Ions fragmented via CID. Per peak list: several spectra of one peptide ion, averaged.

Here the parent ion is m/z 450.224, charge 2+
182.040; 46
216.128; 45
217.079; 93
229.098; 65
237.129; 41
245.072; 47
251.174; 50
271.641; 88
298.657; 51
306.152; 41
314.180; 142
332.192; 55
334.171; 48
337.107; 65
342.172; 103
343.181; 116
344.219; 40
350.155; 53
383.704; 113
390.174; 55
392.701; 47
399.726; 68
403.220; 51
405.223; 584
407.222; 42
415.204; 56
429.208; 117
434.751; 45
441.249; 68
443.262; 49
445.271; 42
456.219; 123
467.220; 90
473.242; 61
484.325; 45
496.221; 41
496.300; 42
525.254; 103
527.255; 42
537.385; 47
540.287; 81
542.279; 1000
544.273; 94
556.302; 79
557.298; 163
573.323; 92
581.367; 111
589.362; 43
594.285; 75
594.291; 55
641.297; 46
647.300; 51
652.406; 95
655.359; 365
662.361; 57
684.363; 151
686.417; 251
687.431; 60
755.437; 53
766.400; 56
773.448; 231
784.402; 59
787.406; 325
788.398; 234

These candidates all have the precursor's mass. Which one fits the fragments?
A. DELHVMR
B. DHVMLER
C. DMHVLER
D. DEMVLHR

A, i.e. DELHVMR.

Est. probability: 0.98
What each peak is: y4 542.279, y3 405.223, y5 655.359, y6-H2O++ 383.704, y4-NH3 525.254, a2 217.079, y4++ 271.641, y6 784.402, y6-H2O 766.400, b5 594.291, b2 245.072, y6++ 392.701, y2 306.152